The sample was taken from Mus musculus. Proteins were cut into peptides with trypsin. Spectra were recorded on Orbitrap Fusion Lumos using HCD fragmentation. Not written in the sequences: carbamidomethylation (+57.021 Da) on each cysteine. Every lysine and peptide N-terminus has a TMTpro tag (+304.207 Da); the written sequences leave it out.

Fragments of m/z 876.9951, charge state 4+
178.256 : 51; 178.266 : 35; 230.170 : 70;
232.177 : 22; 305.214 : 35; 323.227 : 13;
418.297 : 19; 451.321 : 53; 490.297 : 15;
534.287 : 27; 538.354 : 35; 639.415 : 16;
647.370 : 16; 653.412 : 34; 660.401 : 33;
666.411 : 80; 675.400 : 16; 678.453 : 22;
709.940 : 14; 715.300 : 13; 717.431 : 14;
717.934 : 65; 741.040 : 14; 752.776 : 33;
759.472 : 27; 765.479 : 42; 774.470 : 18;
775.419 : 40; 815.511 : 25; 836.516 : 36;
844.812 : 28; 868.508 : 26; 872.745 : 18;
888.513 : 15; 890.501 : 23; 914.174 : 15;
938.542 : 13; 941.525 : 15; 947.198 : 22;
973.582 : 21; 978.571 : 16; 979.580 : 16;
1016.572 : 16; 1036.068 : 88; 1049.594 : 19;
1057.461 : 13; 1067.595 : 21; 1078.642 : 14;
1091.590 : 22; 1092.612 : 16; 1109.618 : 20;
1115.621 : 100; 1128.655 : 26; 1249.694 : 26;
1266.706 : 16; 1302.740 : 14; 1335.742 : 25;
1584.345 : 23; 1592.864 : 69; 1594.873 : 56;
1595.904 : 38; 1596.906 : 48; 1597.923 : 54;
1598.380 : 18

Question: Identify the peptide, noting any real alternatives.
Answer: GQGIVNKEPSVIGRPDFEHAVGASK
Posterior probability: 0.90

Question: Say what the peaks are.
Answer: 305.214 -> tag ion, 451.321 -> y1+, 490.297 -> b2+, 538.354 -> y2+, 653.412 -> b7++, 660.401 -> b4+, 666.411 -> y4+, 717.934 -> b8++, 752.776 -> b16+++, 759.472 -> b5+, 765.479 -> y5+, 836.516 -> y6+, 844.812 -> b18+++, 872.745 -> precursor-NH3++++, 890.501 -> b19+++, 914.174 -> b20+++, 947.198 -> b21+++, 973.582 -> y7+, 1036.068 -> y17++, 1091.590 -> y18-H2O++, 1128.655 -> b16++, 1249.694 -> y9+, 1266.706 -> b18++
Probably co-isolated: IGAEVYHNLK (2+, m/z 876.52): 675.400 -> b4+, 678.453 -> y3+, 774.470 -> b5+, 815.511 -> y4+, 978.571 -> y5+